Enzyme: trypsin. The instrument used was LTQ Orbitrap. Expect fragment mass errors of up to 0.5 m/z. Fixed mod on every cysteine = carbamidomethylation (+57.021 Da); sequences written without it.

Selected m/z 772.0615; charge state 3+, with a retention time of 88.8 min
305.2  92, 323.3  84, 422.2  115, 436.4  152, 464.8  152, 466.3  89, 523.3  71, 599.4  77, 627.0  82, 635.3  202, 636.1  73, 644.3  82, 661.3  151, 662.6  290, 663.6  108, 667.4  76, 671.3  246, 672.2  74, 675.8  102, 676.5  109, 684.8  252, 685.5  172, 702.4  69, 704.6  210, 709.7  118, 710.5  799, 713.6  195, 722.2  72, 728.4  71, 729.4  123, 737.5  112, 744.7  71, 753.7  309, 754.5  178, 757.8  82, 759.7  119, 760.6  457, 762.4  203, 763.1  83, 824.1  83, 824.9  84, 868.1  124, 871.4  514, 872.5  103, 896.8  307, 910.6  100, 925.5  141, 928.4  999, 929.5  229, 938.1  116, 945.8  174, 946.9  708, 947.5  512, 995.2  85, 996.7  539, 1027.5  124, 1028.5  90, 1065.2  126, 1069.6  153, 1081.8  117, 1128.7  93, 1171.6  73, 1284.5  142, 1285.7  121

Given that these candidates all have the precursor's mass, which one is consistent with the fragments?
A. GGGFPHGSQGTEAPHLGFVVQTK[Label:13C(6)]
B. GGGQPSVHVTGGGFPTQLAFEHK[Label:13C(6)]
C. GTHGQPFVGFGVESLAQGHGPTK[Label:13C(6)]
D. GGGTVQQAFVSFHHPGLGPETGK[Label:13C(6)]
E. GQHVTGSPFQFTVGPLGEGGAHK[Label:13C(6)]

E

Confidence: very strong
Ions assigned:
661.3: y7
871.4: y9
436.4: y9²⁺
928.4: y10
464.8: y10²⁺
1027.5: y11
1128.7: y12
702.4: y14²⁺
824.9: y16²⁺
868.1: y17²⁺
896.8: y18²⁺
946.9: y19²⁺
996.7: y20²⁺
1065.2: y21²⁺
710.5: y21³⁺
323.3: b3
422.2: b4
523.3: b5
667.4: b7
722.2: b14²⁺
1081.8: b22²⁺
938.1: y19-H2O²⁺
635.3: b12-H2O²⁺
713.6: b14-H2O²⁺
644.3: b12²⁺ or y7-NH3
872.5: y9 13C
929.5: y10 13C
1028.5: y11 13C